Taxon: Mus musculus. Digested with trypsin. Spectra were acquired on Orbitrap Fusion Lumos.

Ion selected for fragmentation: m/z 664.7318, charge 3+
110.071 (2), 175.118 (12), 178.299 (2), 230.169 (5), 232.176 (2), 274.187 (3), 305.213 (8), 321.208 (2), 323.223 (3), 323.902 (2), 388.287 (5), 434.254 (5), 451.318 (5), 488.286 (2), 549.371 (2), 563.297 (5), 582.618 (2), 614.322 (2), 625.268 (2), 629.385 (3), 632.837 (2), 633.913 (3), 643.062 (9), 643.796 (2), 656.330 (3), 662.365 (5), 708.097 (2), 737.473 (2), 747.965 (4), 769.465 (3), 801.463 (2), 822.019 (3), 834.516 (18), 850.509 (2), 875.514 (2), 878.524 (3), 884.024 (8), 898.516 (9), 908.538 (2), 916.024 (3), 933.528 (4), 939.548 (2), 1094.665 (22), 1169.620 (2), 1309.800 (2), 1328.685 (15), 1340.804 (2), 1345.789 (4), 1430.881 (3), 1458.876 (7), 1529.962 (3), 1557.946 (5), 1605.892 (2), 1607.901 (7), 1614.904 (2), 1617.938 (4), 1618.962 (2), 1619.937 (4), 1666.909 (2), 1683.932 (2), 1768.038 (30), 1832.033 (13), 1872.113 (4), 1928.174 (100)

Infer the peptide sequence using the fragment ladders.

In neutral form, the 3+ precursor at m/z 664.7318 has a mass of 1991.174 Da.

The y series is read from the C-terminus and starts from water plus a proton (19.018):
y1 175.118: +156.100 = R
y? 801.463: +626.345 = a gap, not read here
y? 898.516: +97.053 = P
Interval from the last y ion to the full peptide (MH+): 1093.66 = a gap, not read here

b ladder, read from the N-terminal end, beginning with a proton (1.007):
b1 434.254: +433.247 = E with the terminal +304.21
b2 563.297: +129.043 = E
b3 662.365: +99.068 = V
b4 1094.665: +432.300 = K(+304.21)
b? 1345.789: +251.124 = a gap, not read here
b? 1458.876: +113.087 = L/I
b? 1557.946: +99.070 = V
From the end of the b ladder to the whole peptide (MH+, less water): 416.22 = a gap, not read here

Joining the ladders at b 1345.789 and y 801.463: 154.06 = tentatively G + P, order unknown
Joining the ladders at b 1557.946 and y 175.118: 260.12 = tentatively L/I + M(+15.99), or P + Y, order unknown

What the steps support is [+304.2071]-EEVK[+304.2071]P<gap 154.06>LV<gap 260.12>R; they leave the rest open. Mass does not tell L from I, so L stands for either.

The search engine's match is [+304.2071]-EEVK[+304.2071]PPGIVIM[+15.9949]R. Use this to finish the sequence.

The gap of 154.06 is PG, calculated 154.074.
The gap of 260.12 is IM[+15.9949], calculated 260.119.
Its calculated mass is 1991.173 Da, and the precursor gives 1991.174.

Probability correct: 0.99
Fragment annotation: y1 = 175.118 | cleaved tag = 305.213 | b1 = 434.254 | b2 = 563.297 | b3 = 662.365 | y7 = 801.463 | y8-CH4SO = 834.516 | y8 = 898.516 | b4 = 1094.665 | b7 = 1345.789 | a8 = 1430.881 | b8 = 1458.876 | b9 = 1557.946